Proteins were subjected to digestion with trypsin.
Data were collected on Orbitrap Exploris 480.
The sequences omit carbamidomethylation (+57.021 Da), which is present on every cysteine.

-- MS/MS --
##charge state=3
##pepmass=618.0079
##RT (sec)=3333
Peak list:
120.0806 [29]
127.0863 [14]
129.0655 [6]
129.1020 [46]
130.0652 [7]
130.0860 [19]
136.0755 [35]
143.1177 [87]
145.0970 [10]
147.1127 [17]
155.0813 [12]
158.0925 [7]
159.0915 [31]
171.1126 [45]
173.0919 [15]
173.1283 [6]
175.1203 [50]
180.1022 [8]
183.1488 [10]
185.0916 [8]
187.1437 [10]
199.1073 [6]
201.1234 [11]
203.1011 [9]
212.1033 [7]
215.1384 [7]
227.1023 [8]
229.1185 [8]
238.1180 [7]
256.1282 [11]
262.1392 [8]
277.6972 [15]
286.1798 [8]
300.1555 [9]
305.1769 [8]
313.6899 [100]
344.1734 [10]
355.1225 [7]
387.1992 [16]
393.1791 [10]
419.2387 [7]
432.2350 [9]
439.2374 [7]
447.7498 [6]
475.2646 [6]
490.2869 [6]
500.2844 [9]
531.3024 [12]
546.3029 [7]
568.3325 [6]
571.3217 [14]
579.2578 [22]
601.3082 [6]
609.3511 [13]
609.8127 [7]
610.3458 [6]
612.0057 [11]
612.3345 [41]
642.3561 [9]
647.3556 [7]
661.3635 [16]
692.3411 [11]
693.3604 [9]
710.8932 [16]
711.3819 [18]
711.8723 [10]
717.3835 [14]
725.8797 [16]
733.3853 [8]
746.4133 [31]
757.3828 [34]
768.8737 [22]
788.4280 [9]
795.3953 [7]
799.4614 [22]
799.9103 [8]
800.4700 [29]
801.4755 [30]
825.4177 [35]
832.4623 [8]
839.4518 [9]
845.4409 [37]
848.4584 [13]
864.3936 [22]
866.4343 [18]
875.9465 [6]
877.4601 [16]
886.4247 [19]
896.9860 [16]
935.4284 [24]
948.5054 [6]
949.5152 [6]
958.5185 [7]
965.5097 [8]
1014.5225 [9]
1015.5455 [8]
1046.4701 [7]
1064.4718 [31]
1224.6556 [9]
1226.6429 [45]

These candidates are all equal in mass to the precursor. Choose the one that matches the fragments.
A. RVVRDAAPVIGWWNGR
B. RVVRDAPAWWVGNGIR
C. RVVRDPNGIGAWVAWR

Selected: C, RVVRDPNGIGAWVAWR. Compare the matched b and y ions: 5 for A, 5 for B and 17 for C.

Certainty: 99%
Fragment ions: [(313.6899, "b5²⁺"), (175.1203, "y1"), (1226.6429, "y11"), (612.3345, "prec-NH3³⁺"), (845.4409, "y7"), (746.4133, "b14²⁺"), (159.0915, "imm(W)"), (120.0806, "b2-NH3²⁺"), (710.8932, "b13²⁺"), (877.4601, "b8-NH3"), (661.3635, "b12²⁺"), (717.3835, "y5"), (848.4584, "y15²⁺"), (609.3511, "b5-NH3"), (531.3024, "y4"), (612.0057, "prec-H2O³⁺"), (344.1734, "y2-NH3"), (788.4280, "y6"), (839.4518, "b15²⁺"), (432.2350, "y3"), (305.1769, "b5-NH3²⁺"), (1015.5455, "y9"), (158.0925, "y1-NH3"), (439.2374, "b8-NH3²⁺"), (958.5185, "y8"), (419.2387, "b7²⁺"), (447.7498, "b8²⁺")]
Probable second peptide in the scan: AVEAGDIWMDK (2+), giving y1 147.1127, b2 171.1126, y2 262.1392, b3 300.1555, y3 393.1791, y4 579.2578, y5 692.3411, y7 864.3936, y8 935.4284, y9 1064.4718